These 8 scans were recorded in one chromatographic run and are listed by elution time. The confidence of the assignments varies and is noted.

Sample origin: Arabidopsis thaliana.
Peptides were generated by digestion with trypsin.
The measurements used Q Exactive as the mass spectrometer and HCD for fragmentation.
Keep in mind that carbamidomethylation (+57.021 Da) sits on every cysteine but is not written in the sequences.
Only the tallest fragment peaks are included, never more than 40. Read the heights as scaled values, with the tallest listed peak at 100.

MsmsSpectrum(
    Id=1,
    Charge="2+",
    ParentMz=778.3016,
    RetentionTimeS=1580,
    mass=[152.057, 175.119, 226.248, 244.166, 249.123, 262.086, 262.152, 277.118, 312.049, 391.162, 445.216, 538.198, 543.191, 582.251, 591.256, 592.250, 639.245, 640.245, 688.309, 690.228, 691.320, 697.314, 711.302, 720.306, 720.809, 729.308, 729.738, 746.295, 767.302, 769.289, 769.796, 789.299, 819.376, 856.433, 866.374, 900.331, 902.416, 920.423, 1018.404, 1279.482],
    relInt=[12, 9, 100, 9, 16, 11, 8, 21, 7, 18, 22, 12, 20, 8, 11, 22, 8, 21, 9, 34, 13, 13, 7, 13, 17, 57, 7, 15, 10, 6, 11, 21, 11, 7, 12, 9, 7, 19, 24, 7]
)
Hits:
1. FENM[+15.9949]TQVM[+15.9949]GGS[+79.9663]SR [probable, 90%]
2. FENM[+15.9949]TQVM[+15.9949]GGSS[+79.9663]R [outside chance, 10%]
The fragments leave the site open.
Chemical formula: C58H95N18O26PS2
Monoisotopic mass: 1554.5844 Da
Error: +2.7 ppm
Observed mass: 1554.589 Da
Order not shown by the fragments: F1-E2, G9-S11
Fragment annotation for the leading candidate:
y1 +R 175.119
y2 +S 262.152
y5 +GGS[+79.9663] 543.191
y6 +M[+15.9949] 690.228
y7 +V 789.299
y9 +TQ 1018.404
y11 +NM[+15.9949] 1279.482
y11++ 640.245
b2 +FE 277.118
b3 +N 391.162
b4 +M[+15.9949] 538.198
b5 +T 639.245
b6 +Q 767.302
b7 +V 866.374
y5-H3PO4 445.216
y6-H3PO4 592.250
y7-H3PO4 691.320
y8-H3PO4 819.376
y8-NH3 900.331
y9-H3PO4 920.423
y11-H3PO4++ 591.256
a2 249.123
precursor-H3PO4++ 729.308
precursor-H2O++ 769.289
internal NM[+15.9949] 262.086
precursor-H2O++ M+1 769.796

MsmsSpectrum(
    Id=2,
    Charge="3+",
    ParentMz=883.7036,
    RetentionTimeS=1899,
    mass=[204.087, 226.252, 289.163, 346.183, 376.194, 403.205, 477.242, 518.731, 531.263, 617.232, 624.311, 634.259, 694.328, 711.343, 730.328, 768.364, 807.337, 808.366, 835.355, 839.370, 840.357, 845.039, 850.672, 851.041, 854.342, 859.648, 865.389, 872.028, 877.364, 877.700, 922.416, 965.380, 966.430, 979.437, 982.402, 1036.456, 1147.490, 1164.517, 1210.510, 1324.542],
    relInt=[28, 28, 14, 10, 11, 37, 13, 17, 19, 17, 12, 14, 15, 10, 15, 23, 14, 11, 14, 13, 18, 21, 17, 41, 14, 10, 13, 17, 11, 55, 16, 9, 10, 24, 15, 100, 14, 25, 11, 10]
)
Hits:
1. ETPGHHAPVSNTDNQS[+79.9663]EGSFTSNR [favoured, 70%]
2. ETPGHHAPVS[+79.9663]NTDNQSEGSFTSNR [outside chance, 10%]
3. ETPGHHAPVSNT[+79.9663]DNQSEGSFTSNR [outside chance, 5%]
4. something unlisted [outside chance, 15%]
The fragments leave the site open.
Observed mass: 2648.089 Da
Fragment annotation for the leading candidate:
y2 +NR 289.163
y3 +S 376.194
y4 +T 477.242
y5 +F 624.311
y6 +S 711.343
y7 +G 768.364
b7 730.328
y9-H3PO4 966.430
precursor-H3PO4+++ 851.041
precursor-H2O+++ 877.700

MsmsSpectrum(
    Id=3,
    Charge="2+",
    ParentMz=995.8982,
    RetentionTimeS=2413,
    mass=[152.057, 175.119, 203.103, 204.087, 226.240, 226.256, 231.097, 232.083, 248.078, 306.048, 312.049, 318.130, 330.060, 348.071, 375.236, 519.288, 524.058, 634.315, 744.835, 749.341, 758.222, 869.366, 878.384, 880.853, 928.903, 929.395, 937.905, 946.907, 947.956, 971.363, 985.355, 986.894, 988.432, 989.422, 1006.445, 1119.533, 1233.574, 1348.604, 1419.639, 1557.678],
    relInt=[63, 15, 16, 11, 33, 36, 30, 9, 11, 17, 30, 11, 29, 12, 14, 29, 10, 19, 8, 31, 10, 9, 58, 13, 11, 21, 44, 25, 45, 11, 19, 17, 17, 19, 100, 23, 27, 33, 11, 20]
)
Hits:
1. TESSS[+79.9663]ADNIQEDDGSSLR [favoured, 75%]
2. TESS[+79.9663]SADNIQEDDGSSLR [outside chance, 25%]
The fragments leave the site open.
Observed mass: 1989.782 Da
Fragment annotation for the leading candidate:
y1 +R 175.119
y3 +SL 375.236
y5 +GS 519.288
y6 +D 634.315
y7 +D 749.341
y8 +E 878.384
y9 +Q 1006.445
y10 +I 1119.533
y11 +N 1233.574
y12 +D 1348.604
y13 +A 1419.639
y16++ +SSS[+79.9663] 880.853
b2 +TE 231.097
b3 +S 318.130
b7 758.222
b9 +NI 985.355
y9-H2O 988.432
y9-NH3 989.422
y14-H3PO4++ 744.835
a2 203.103
precursor-H3PO4++ 946.907
precursor-H2O++ 986.894

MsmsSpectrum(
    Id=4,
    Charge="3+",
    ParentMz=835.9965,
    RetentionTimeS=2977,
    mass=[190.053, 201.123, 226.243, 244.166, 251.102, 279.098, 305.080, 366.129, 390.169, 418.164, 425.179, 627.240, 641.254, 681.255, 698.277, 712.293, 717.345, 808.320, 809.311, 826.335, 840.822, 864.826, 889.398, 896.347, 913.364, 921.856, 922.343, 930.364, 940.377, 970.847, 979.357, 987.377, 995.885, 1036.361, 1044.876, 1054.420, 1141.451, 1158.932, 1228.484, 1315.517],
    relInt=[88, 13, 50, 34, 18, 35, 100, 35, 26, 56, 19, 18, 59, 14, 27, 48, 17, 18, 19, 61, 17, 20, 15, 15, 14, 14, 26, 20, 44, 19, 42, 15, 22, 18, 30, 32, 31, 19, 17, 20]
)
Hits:
1. YDSFNAQSYDSSSNNNASET[+79.9663]PK [secure, 99%]
Chemical formula: C100H145N28O46P
Monoisotopic mass: 2504.9605 Da
Error: +2.8 ppm
Observed mass: 2504.968 Da
Order not shown by the fragments: Y1-D2, F4-N5, Y9-D10, S18-E19, P21-K22
Fragment annotation:
y2 +PK 244.166
y3 +T[+79.9663] 425.179
y5 +SE 641.254
y6 +A 712.293
y8 +NN 940.377
y9 +N 1054.420
y10 +S 1141.451
y11 +S 1228.484
y12 +S 1315.517
y15++ +SYD 840.822
b2 +YD 279.098
b3 +S 366.129
b5 +FN 627.240
b6 +A 698.277
b7 +Q 826.335
b8 +S 913.364
b6-NH3 681.255
b7-H2O 808.320
b7-NH3 809.311
b8-NH3 896.347
a2 251.102

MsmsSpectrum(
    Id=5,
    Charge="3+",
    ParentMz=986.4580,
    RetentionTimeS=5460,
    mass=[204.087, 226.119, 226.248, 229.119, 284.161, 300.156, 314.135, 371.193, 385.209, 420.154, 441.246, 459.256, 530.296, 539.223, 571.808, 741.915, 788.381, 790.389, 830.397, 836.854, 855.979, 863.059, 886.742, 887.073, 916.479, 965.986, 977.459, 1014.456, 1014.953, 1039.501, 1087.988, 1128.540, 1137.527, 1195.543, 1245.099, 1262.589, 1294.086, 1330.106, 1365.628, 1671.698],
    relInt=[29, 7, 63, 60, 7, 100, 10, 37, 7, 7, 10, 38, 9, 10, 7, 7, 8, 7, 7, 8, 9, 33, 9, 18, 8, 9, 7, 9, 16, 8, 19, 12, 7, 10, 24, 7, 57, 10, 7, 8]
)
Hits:
1. DLAAPTDVFIDKPPTGESSTM[+15.9949]S[+79.9663]AAPGTGK [uncertain, 45%]
2. DLAAPTDVFIDKPPTGES[+79.9663]STM[+15.9949]SAAPGTGK [outside chance, 15%]
3. DLAAPTDVFIDKPPTGESS[+79.9663]TM[+15.9949]SAAPGTGK [outside chance, 15%]
4. DLAAPTDVFIDKPPTGESST[+79.9663]M[+15.9949]SAAPGTGK [outside chance, 10%]
5. something unlisted [outside chance, 15%]
The fragments leave the site open.
Observed mass: 2956.352 Da
Fragment annotation for the leading candidate:
y5 459.256
y6 +A 530.296
y17 1671.698
y20++ +IDK 1014.456
y21++ +F 1087.988
y22++ +V 1137.527
y25++ +PTD 1294.086
y26+++ +A 886.742
b2 +DL 229.119
b3 +A 300.156
b4 +A 371.193
y5-H2O 441.246
y25-H3PO4++ 1245.099
internal APG 226.119
internal PTD 314.135
y26+++ M+1 887.073
y20++ M+1 1014.953

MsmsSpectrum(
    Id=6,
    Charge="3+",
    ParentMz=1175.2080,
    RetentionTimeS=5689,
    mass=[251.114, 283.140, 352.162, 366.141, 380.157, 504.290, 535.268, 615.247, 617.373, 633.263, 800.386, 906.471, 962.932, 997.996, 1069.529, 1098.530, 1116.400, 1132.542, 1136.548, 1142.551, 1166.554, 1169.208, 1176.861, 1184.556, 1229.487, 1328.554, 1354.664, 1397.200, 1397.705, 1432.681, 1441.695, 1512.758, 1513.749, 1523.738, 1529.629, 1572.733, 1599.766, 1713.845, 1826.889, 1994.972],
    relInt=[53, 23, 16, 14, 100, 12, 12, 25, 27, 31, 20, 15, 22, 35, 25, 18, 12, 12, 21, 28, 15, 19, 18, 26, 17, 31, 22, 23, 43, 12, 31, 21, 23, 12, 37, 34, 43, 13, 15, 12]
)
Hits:
1. [+42.0106]-AHEPSS[+79.9663]PSSNLVSNPANLSASGLDYSSDLSNKR [probable, 85%]
2. [+42.0106]-AHEPS[+79.9663]SPSSNLVSNPANLSASGLDYSSDLSNKR [outside chance, 10%]
The fragments leave the site open.
Chemical formula: C143H228N43O59P
Monoisotopic mass: 3522.5900 Da
Error: +3.4 ppm
Observed mass: 3522.602 Da
Order not shown by the fragments: A1-H2, P4-S6, P7-N10, S13-N14, P15-A16, N17-L18, S19-A20, G22-L23, S26-D28, S30-R33
Fragment annotation for the leading candidate:
y4 504.290
y5 +L 617.373
y8 +SSD 906.471
y9 +Y 1069.529
y9++ 535.268
y10 +D 1184.556
y12 +GL 1354.664
y13 +S 1441.695
y15 +SA 1599.766
y15++ 800.386
y17 +NL 1826.889
y19 +PA 1994.972
y19++ 997.996
y21++ +SN 1098.530
y27++ 1397.200
y30++ +PSS[+79.9663] 1572.733
b2 +[+42.0106]-AH 251.114
b3 +E 380.157
b10 1116.400
b11 +L 1229.487
b11++ 615.247
b12 +V 1328.554
b14 +SN 1529.629
b18++ 962.932
y10-H2O 1166.554
y30-H3PO4++ 1523.738
b6-H3PO4 633.263
a3 352.162
precursor-H3PO4+++ 1142.551
precursor-H2O+++ 1169.208
internal NPA 283.140
y27++ M+1 1397.705

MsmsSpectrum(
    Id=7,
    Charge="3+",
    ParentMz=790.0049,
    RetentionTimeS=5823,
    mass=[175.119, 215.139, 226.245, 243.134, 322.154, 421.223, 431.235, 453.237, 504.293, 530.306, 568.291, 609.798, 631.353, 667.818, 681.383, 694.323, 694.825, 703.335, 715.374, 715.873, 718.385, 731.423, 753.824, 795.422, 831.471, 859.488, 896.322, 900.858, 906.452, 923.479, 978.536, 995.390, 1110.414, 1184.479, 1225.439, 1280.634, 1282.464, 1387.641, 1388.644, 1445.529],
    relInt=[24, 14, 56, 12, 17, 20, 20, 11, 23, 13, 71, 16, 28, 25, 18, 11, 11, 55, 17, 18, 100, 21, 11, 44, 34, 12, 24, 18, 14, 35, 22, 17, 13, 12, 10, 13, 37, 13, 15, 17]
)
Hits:
1. [+42.0106]-MES[+79.9663]PKSNVDDGYQNIFVM[+15.9949]R [probable, 85%]
2. [+42.0106]-MESPKS[+79.9663]NVDDGYQNIFVM[+15.9949]R [outside chance, 15%]
The fragments leave the site open.
Chemical formula: C97H151N26O37PS2
Monoisotopic mass: 2366.9912 Da
Error: +0.7 ppm
Observed mass: 2366.993 Da
Order not shown by the fragments: M1-N7, N14-I15
Fragment annotation for the leading candidate:
y1 +R 175.119
y2 +M[+15.9949] 322.154
y3 +V 421.223
y4 +F 568.291
y6 +NI 795.422
y7 +Q 923.479
b7 896.322
b8 +V 995.390
b9 +D 1110.414
b10 +D 1225.439
b11 +G 1282.464
b12 +Y 1445.529
b15++ +QNI 900.858
y4-CH4SO 504.293
y6-CH4SO 731.423
y7-NH3 906.452
b11-H3PO4 1184.479

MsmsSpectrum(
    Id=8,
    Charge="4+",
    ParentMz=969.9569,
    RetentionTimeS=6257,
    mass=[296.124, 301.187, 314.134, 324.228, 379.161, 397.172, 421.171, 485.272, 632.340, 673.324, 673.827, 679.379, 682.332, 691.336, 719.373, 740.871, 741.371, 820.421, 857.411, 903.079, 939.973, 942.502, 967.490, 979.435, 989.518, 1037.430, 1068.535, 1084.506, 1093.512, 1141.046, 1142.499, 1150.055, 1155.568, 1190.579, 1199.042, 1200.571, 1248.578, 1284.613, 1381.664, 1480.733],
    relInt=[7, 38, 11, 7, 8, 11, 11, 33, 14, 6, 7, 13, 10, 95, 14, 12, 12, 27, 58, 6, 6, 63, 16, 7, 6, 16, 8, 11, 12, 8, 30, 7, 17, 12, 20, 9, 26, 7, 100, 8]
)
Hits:
1. TSSYPQQQTQLQHYS[+79.9663]SEPIIVPESTFTSFPSPGK [outside chance, 20%]
2. TS[+79.9663]SYPQQQTQLQHYSSEPIIVPESTFTSFPSPGK [outside chance, 15%]
3. TSS[+79.9663]YPQQQTQLQHYSSEPIIVPESTFTSFPSPGK [outside chance, 15%]
4. TSSYPQQQTQLQHYSS[+79.9663]EPIIVPESTFTSFPSPGK [outside chance, 10%]
5. something unlisted [uncertain, 40%]
The fragments leave the site open.
Observed mass: 3875.798 Da
Fragment annotation for the leading candidate:
y3 +PGK 301.187
y5 +PS 485.272
y6 +F 632.340
y7 +S 719.373
y8 +T 820.421
y9 +F 967.490
y10 +T 1068.535
y11 +S 1155.568
y12 +E 1284.613
y13 +P 1381.664
y13++ 691.336
y14 +V 1480.733
y14++ 740.871
b17++ 1037.430
b19++ +PI 1142.499
b20++ +I 1199.042
b21++ +V 1248.578
y13-H2O++ 682.332
b4-H2O 421.171
b19-H3PO4++ 1093.512
b20-H3PO4++ 1150.055
internal SEP-H2O 296.124
internal SEP 314.134
internal PII 324.228
y14++ M+1 741.371